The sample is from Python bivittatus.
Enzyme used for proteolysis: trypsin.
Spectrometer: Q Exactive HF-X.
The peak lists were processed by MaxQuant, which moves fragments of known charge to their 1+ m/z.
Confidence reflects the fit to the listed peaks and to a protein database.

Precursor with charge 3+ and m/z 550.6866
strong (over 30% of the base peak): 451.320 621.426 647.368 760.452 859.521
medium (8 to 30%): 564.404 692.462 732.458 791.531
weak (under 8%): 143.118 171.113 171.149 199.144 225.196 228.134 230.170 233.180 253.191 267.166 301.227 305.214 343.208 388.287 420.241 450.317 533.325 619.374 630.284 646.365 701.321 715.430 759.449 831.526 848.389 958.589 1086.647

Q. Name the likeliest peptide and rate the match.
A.
#1 (tmtpro)-DLNIVVAGLK(tmtpro), probability 0.99

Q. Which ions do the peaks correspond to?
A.
| m/z | ion |
|---|---|
| 647.368 | b3 |
| 760.452 | b4 |
| 451.320 | y1 |
| 859.521 | b5 |
| 621.426 | y3 |
| 692.462 | y4 |
| 791.531 | y5 |
| 564.404 | y2 |
| 732.458 | a4 |
| 420.241 | b1 |
| 533.325 | b2 |
| 228.134 | internal LN |
| 143.118 | internal VA-CO |
| 171.113 | internal VA |
| 958.589 | b6 |
| 619.374 | a3 |
| 305.214 | intact tag |
| 199.144 | internal VV |
| 171.149 | internal VV-CO |
| 1086.647 | b8 |
| 831.526 | a5 |

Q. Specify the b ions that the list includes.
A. b1, b2, b3, b4, b5, b6 and b8.